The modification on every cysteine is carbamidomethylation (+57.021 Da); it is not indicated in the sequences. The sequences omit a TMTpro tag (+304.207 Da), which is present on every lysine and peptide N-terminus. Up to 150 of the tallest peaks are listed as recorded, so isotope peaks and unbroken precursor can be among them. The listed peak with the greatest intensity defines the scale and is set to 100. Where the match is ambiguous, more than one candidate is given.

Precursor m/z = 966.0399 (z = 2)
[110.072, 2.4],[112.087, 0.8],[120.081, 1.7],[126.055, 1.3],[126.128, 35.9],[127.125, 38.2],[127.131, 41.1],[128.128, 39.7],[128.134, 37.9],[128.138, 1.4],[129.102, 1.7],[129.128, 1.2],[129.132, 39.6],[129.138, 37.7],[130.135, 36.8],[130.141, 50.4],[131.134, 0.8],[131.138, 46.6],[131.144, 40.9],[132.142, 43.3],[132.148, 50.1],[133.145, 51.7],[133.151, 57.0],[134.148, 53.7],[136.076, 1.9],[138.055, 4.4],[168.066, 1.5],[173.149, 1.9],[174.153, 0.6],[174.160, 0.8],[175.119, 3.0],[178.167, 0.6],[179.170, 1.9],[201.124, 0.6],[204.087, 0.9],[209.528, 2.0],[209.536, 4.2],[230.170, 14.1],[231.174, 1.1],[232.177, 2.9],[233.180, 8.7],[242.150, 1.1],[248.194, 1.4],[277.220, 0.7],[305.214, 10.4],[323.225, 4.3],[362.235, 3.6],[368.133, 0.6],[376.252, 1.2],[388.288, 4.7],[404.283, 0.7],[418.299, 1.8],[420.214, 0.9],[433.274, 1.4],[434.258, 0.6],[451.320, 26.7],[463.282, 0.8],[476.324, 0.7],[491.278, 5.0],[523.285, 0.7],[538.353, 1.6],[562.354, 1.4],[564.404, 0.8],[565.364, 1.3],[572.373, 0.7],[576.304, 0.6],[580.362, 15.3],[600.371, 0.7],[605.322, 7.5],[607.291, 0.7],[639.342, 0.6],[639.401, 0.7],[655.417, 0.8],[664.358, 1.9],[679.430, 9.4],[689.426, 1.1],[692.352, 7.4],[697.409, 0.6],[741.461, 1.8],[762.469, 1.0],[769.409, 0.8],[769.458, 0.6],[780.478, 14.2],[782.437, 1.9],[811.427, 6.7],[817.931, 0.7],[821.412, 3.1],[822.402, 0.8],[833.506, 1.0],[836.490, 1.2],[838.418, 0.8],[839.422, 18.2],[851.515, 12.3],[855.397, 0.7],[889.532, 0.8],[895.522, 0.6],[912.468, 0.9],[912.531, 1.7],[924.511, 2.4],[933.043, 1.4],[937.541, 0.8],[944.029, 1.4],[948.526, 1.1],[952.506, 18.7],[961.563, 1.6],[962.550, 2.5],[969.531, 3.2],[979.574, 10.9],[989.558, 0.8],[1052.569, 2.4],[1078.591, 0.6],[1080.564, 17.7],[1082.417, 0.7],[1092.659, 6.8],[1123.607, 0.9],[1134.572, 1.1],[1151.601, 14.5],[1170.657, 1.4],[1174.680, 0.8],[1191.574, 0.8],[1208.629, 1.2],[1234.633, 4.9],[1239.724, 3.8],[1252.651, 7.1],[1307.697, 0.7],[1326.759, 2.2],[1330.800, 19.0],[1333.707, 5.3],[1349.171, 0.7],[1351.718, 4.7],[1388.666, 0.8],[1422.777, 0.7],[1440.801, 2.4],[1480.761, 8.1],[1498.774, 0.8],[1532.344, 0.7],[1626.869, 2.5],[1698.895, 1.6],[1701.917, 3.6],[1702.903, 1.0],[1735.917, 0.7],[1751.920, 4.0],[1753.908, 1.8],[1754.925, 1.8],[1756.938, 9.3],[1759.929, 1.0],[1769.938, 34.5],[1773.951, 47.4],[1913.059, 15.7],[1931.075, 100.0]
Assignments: y1 +K at 451.32, y2 +E at 580.36, y3 +V at 679.43, y4 +T at 780.48, y5 +A at 851.52, y6 +Q at 979.57, y7 +L at 1092.66, y8 +F at 1239.72, y9 +S at 1326.76, y10 +N at 1440.80, b1 +G at 362.24, b2 +E at 491.28, b3 +N at 605.32, b4 +S at 692.35, b5 +F at 839.42, b6 +L at 952.51, b7 +Q at 1080.56, b8 +A at 1151.60, b9 +T at 1252.65, b10 +V at 1351.72, b11 +E at 1480.76, y2-H2O at 562.35, y4-H2O at 762.47, y5-H2O at 833.51, y6-H2O at 961.56, y6-NH3 at 962.55, b5-H2O at 821.41, b5-NH3 at 822.40, b8-NH3 at 1134.57, b9-H2O at 1234.63, b10-H2O at 1333.71, a2 at 463.28, a4 at 664.36, a5 at 811.43, a6 at 924.51, a7 at 1052.57, a8 at 1123.61, precursor at 1931.08, internal TV at 201.12, internal LQ at 242.15, imm(F) at 120.08, tag ion at 305.21, reporter ion at 126.13, reporter ion at 127.13, reporter ion at 127.13, reporter ion at 128.13, reporter ion at 128.13, reporter ion at 128.14, reporter ion at 129.13, reporter ion at 129.13, reporter ion at 129.14, reporter ion at 130.14, reporter ion at 130.14, reporter ion at 131.13, reporter ion at 131.14, reporter ion at 131.14, reporter ion at 132.14, reporter ion at 132.15, reporter ion at 133.15, reporter ion at 133.15, reporter ion at 134.15
Sequences that fit:
#1 GENSFLQATVEK (0.99)
Formula: C73[13C]14H141N17[15N]4O27; Intensity explained: 80%; Cleavages seen: 11 of 11; Protein: Ras GTPase-activating protein nGAP (RASAL2, A0A9F2RC14); Protein positions: 195-206; Order taken from the database: none

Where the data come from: The sample comes from Python bivittatus. Sample conditions: material: heart ventricle tissue; mixed: pooled feeding timepoints (TMT multiplex). Enzyme: trypsin. Run on Q Exactive HF-X. The peak lists were processed by MaxQuant, which moves fragments of known charge to their 1+ m/z.